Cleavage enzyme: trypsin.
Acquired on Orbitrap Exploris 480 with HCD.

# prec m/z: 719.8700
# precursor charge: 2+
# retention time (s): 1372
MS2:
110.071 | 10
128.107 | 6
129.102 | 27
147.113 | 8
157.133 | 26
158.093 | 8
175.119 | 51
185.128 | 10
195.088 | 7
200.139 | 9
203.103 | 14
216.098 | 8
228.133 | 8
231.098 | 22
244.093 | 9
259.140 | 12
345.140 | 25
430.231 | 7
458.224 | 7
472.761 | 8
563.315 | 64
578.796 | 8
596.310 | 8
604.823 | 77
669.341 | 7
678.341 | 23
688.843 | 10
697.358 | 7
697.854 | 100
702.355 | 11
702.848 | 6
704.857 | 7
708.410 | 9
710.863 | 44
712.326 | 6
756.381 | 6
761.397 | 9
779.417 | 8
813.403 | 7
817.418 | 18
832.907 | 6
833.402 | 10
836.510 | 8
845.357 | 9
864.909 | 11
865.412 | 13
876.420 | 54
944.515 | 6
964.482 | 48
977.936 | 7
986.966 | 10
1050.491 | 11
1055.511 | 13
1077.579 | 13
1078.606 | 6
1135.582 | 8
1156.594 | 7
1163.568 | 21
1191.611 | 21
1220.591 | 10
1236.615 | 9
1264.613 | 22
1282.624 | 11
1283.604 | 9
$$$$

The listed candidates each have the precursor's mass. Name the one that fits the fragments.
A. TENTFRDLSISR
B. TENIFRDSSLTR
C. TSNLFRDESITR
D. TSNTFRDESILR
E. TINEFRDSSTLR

B, that is, TENIFRDSSLTR.

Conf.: 99%
Fragment matches:
158.093	y1-NH3
175.119	y1
200.139	int(NI-CO)
203.103	a2
216.098	int(EN-CO)
228.133	int(NI)
231.098	b2
244.093	int(EN)
259.140	y2-NH3
345.140	b3
430.231	a4
458.224	b4
563.315	y5
596.310	y10-NH3++
604.823	y10++
669.341	y11++
678.341	y6
710.863	parent-H2O++
761.397	b6
817.418	y7-NH3
876.420	b7
964.482	y8-NH3
1050.491	b9
1163.568	b10
1191.611	y10-NH3
1236.615	a11
1264.613	b11